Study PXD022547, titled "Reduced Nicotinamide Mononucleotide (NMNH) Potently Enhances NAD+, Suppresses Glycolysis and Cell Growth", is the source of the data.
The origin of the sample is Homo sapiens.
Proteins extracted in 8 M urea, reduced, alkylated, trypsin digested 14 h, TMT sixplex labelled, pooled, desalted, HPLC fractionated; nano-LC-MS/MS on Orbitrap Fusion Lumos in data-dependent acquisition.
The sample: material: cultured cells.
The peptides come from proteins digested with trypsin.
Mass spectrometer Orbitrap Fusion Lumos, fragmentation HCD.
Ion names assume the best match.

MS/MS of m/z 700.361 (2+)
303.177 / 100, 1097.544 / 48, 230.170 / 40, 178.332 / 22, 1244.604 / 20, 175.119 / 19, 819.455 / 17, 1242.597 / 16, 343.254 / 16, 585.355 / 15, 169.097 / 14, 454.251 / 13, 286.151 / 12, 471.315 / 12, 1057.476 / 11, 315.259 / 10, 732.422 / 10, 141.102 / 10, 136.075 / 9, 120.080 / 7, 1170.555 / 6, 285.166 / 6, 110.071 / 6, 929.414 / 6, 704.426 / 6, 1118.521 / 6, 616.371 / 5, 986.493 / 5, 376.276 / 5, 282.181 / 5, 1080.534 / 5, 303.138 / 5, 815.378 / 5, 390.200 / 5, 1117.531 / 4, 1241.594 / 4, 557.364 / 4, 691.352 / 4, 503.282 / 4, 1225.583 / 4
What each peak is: {"175.119": "y1 +R", "303.177": "y2 +Q", "815.378": "y6", "929.414": "y7 +N", "1057.476": "y8 +Q", "343.254": "b1 +(+229.16)-L", "471.315": "b2 +Q", "585.355": "b3 +N", "732.422": "b4 +F", "819.455": "b5 +S", "1097.544": "b7 +YD", "285.166": "y2-H2O", "286.151": "y2-NH3", "1080.534": "b7-NH3", "315.259": "a1", "557.364": "a3", "704.426": "a4", "691.352": "precursor-H2O^2", "120.080": "Imm-F", "136.075": "Imm-Y", "230.170": "cleaved tag"}
First choice: (+229.16)-LQNFSYDQR 0.99
Elemental formula: C59[13C]4H95N16[15N]O19
Calculated mass: 1398.7095 Da
Cleavages seen: 7 of 8
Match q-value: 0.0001
From protein: RNA-binding protein 12 (RBM12, Q9NTZ6)
Protein's organism: Homo sapiens
Neutral mass: 1398.707 Da
Order not shown by the fragments: Y6-D7